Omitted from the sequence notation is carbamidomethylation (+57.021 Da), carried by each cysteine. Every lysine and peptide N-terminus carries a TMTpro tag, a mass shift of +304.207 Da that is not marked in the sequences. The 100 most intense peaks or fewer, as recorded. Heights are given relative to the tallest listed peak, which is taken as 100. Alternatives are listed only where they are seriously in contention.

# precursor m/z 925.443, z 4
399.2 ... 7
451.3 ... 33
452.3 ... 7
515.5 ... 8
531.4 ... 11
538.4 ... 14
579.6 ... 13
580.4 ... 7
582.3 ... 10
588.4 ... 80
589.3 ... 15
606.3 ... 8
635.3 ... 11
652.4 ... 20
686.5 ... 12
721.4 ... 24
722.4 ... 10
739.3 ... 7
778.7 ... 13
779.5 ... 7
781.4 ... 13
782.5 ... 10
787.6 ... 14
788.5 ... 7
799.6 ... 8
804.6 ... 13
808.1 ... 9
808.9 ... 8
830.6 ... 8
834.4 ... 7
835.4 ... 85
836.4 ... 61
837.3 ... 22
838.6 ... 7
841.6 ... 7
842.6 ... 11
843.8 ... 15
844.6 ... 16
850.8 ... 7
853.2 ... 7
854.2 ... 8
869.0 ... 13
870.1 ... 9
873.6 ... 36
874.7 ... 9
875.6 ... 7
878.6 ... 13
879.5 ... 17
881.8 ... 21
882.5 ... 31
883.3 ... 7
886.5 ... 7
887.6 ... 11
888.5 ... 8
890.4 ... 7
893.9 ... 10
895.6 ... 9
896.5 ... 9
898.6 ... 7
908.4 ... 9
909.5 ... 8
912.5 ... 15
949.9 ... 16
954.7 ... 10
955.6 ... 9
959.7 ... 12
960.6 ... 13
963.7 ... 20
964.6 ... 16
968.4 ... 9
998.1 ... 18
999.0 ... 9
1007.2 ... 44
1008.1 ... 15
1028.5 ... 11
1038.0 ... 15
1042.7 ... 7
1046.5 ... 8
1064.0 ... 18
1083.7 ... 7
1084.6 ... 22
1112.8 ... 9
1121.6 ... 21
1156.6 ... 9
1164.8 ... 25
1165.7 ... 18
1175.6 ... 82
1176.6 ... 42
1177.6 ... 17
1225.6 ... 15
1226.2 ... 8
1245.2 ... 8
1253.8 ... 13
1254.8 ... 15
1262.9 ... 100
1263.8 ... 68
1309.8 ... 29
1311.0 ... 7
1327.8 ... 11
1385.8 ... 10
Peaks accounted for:
- y19²⁺, 1262.9
- b5, 835.4
- b8, 1175.6
- b8²⁺ or b3-H2O, 588.4
- y14²⁺, 1007.2
- b8 iso1, 1176.6
- y1, 451.3
- y17²⁺, 1164.8
- b4, 721.4
- y13²⁺, 963.7
- y3, 652.4
- y15²⁺, 1064.0
- y5, 912.5
- y2, 538.4
- b14-H2O²⁺, 878.6
- y4, 781.4
- b14²⁺, 887.6
- b7-H2O, 1028.5
- b4 iso1, 722.4
- b7, 1046.5
- b3, 606.3
- b16²⁺, 1042.7
- y1 iso1, 452.3
Peptide call: GMLDNPNEPVSDLSYFDCIESVMENSK
Assignment confidence: confident, 99%
Next best: none close
PTMs: only the fixed ones; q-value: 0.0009; Protein: Talin-2 (TLN2, Q9Y4G6); Protein positions: 1377-1403; Organism: Homo sapiens; Neutral mass: 3697.743 Da; Stretches of unproven order: G1-L3, P6-N7, P9-V10, S11-D12, Y15-F16, D17-V22

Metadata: The origin of the sample is Homo sapiens. Sample conditions: material: retina (macular punch inferior to fovea); mixed in multiplex: post-mortem interval 12 h and 18 h, 7 donors; fraction: high pH fraction 25% acetonitrile. Digestion protease: trypsin. Mass spectrometer: Orbitrap Eclipse. Fragmentation method: CID. Fragment masses are of low resolution, good to about 0.5 m/z.